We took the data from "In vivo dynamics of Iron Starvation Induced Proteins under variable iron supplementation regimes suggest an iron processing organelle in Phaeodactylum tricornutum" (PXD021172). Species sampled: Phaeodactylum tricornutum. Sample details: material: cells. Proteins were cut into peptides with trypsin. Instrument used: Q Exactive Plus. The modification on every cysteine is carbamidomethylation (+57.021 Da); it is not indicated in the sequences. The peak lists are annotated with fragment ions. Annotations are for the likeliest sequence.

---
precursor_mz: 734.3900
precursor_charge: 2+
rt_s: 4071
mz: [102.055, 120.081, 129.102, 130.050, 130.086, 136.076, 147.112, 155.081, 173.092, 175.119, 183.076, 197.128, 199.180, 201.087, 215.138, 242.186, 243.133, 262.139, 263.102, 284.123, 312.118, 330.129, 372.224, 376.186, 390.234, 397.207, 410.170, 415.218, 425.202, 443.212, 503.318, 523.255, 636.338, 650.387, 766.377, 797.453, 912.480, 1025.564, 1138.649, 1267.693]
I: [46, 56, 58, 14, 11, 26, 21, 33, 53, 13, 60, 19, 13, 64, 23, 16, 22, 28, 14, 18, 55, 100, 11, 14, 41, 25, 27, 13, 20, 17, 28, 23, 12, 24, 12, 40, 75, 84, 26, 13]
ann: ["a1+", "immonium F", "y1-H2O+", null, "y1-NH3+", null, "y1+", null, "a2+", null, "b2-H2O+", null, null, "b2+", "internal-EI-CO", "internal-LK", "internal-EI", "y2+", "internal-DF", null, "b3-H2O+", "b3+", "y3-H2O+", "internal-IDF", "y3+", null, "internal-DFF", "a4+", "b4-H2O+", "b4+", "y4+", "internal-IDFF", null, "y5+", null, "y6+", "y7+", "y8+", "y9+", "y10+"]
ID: EAEIIDFFLKDK
Reliability: firm
Not ruled out: none close
PTMs: none; Chemical formula: C69H106N14O21; Intensity explained: 85%; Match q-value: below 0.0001; Precursor neutral mass: 1466.765 Da